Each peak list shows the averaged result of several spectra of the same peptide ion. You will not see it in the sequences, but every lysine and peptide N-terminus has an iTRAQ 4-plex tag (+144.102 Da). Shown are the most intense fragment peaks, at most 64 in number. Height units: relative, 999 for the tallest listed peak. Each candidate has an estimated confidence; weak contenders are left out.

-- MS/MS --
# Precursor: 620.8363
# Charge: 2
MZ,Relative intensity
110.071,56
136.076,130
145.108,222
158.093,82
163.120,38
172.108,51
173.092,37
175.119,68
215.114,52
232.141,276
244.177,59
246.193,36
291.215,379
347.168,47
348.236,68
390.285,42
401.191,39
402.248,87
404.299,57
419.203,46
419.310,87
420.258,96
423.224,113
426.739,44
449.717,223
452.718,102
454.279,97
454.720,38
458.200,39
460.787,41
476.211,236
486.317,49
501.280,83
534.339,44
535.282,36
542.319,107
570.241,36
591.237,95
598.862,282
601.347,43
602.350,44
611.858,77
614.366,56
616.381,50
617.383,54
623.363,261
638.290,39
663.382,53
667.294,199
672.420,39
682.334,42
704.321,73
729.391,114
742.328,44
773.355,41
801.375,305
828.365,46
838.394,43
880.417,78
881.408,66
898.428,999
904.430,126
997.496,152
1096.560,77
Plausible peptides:
  VVPPLDEDGR, secure, 99%
Chemical formula: C51[13C]3H89N14[15N]O18; Intensity explained: 51%; Backbone bonds with an ion: 9 of 9
Interpreted peaks: 145.11 = whole tag | 158.09 = y1-NH3 | 175.12 = y1 | 215.11 = y2-NH3 | 232.14 = y2 | 244.18 = b1 | 347.17 = y3 | 401.19 = y7++ | 423.22 = PPLD internal | 449.72 = y8++ | 458.20 = y4-H2O | 476.21 = y4 | 570.24 = PLDED internal | 591.24 = y5 | 667.29 = PPLDED internal | 704.32 = y6 | 801.38 = y7 | 880.42 = y8-H2O | 881.41 = y8-NH3 | 898.43 = y8 | 997.50 = y9

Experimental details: This sample is of Plasmodium falciparum origin. Fragmentation method: HCD.